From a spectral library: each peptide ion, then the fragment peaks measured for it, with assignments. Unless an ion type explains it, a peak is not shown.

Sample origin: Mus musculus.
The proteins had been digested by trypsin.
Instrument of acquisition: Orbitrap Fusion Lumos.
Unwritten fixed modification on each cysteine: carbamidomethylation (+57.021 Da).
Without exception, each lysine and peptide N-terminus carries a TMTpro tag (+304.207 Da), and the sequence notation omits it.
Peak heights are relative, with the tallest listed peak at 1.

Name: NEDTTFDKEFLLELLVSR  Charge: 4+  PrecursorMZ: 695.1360
• 120.080  1.000 = immonium F
• 158.092  0.098 = y1-NH3
• 175.119  0.350 = y1
• 245.124  0.101 = y2-NH3
• 262.150  0.131 = y2
• 305.214  0.644 = intact tag
• 344.193  0.067 = y3-NH3
• 356.217  0.185 = int. LLE
• 361.219  0.197 = y3
• 419.257  0.312 = b1
• 469.303  0.054 = int. LLEL
• 474.302  0.226 = y4
• 548.299  0.310 = b2
• 587.386  0.416 = y5
• 663.326  0.504 = b3
• 677.379  0.251 = int. DKE
• 716.429  0.513 = y6
• 746.362  0.230 = b4-H2O
• 764.373  0.263 = b4
• 796.450  0.067 = int. TFDK
• 824.445  0.130 = int. FDKE
• 829.512  0.563 = y7
• 847.410  0.451 = b5-H2O
• 865.420  0.239 = b5
• 942.595  0.292 = y8
• 1089.663  0.144 = y9
• 1127.514  0.082 = b7
• 1218.705  0.061 = y10
• 1559.816  0.123 = b8
• 1660.863  0.109 = a9
• 1688.858  0.355 = b9
• 1807.928  0.054 = a10
• 1835.927  0.151 = b10
ID confidence: 0.99

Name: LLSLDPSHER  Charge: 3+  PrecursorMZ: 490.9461
• 110.071  0.104 = immonium H
• 112.087  0.021 = immonium R-NH3
• 157.097  0.028 = int. PS-CO
• 157.108  0.023 = y1-H2O
• 158.092  0.087 = y1-NH3
• 173.128  0.077 = int. LS-CO
• 175.119  0.542 = y1
• 183.112  0.017 = int. LS-H2O
• 185.092  0.027 = int. PS
• 201.123  0.042 = int. LS
• 221.113  0.046 = y3(2+)
• 225.098  0.051 = int. SH
• 229.118  0.019 = int. LD
• 267.108  0.032 = int. HE
• 304.161  0.051 = y2
• 305.214  0.154 = intact tag
• 322.150  0.021 = int. PSH
• 354.140  0.020 = int. SHE
• 390.303  0.151 = a1
• 418.298  0.577 = b1
• 424.194  0.040 = y3-NH3
• 441.220  0.133 = y3
• 451.193  0.030 = int. PSHE
• 503.387  0.027 = a2
• 511.225  0.030 = y4-NH3
• 528.252  0.308 = y4
• 531.382  0.335 = b2
• 590.419  0.049 = a3
• 600.403  0.246 = b3-H2O
• 607.294  0.053 = y5-H2O
• 608.278  0.082 = y5-NH3
• 618.414  0.377 = b3
• 625.304  1.000 = y5
• 703.503  0.011 = a4
• 731.497  0.022 = b4
• 740.330  0.070 = y6
• 846.523  0.061 = b5
• 940.446  0.018 = y8
ID confidence: 0.99

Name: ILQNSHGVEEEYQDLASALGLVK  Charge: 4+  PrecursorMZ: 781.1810
• 110.071  0.159 = immonium H
• 136.075  0.392 = immonium Y
• 157.133  0.045 = int. LA-CO
• 159.076  0.056 = int. AS
• 185.128  0.036 = int. LA
• 201.123  0.087 = int. VE-CO
• 216.097  0.035 = int. QD-CO
• 229.118  0.060 = int. VE
• 244.092  0.089 = int. QD
• 292.128  0.082 = int. YQ
• 305.214  0.237 = intact tag
• 390.303  0.089 = a1
• 407.155  0.059 = int. YQD
• 415.181  0.038 = int. GVEE
• 418.298  0.232 = b1
• 451.319  0.893 = y1
• 499.291  0.063 = b6(2+)
• 531.381  0.093 = b2
• 550.388  0.293 = y2
• 659.440  0.044 = b3
• 663.471  0.065 = y3
• 720.493  0.192 = y4
• 773.482  0.060 = b4
• 860.517  0.081 = b5
• 997.573  0.038 = b6
• 1054.595  0.294 = b7
• 1125.668  0.070 = a8
• 1153.663  0.199 = b8
• 1282.705  0.356 = b9
• 1411.746  0.420 = b10
• 1512.797  0.131 = a11
• 1522.772  0.113 = b11-H2O
• 1540.790  1.000 = b11
• 1675.855  0.093 = a12
• 1703.853  0.253 = b12
• 1929.922  0.071 = b14-NH3
• 1946.938  0.548 = b14
ID confidence: 0.99

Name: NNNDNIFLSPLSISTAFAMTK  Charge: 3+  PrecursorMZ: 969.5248
• 120.080  0.275 = immonium F
• 157.097  0.049 = int. SP-CO
• 173.128  0.039 = int. LS-CO
• 183.149  0.099 = int. PL-CO
• 185.092  0.044 = int. SP
• 201.123  0.081 = int. LS
• 211.143  0.113 = int. PL
• 233.164  0.026 = int. IF-CO
• 261.159  0.045 = int. IF
• 280.165  0.322 = int. LSP-H2O
• 298.175  0.168 = int. LSP
• 305.214  0.154 = intact tag
• 330.181  0.028 = int. FLS-H2O
• 348.192  0.055 = int. FLS
• 385.208  0.045 = int. SPLS
• 419.256  0.055 = b1
• 451.319  0.481 = y1
• 552.366  0.339 = y2
• 647.340  0.025 = b3
• 665.398  0.025 = y3-H2O
• 683.406  0.263 = y3
• 754.443  0.193 = y4
• 762.368  0.197 = b4
• 859.384  0.046 = b5-NH3
• 876.411  0.722 = b5
• 901.512  0.230 = y5
• 961.499  0.075 = a6
• 971.478  0.024 = b6-H2O
• 972.473  0.055 = b6-NH3
• 989.494  1.000 = b6
• 1108.568  0.038 = a7
• 1119.542  0.028 = b7-NH3
• 1136.562  0.521 = b7
• 1160.626  0.125 = y8
• 1249.645  0.363 = b8
• 1318.666  0.198 = b9-H2O
• 1336.677  0.354 = b9
ID confidence: 0.99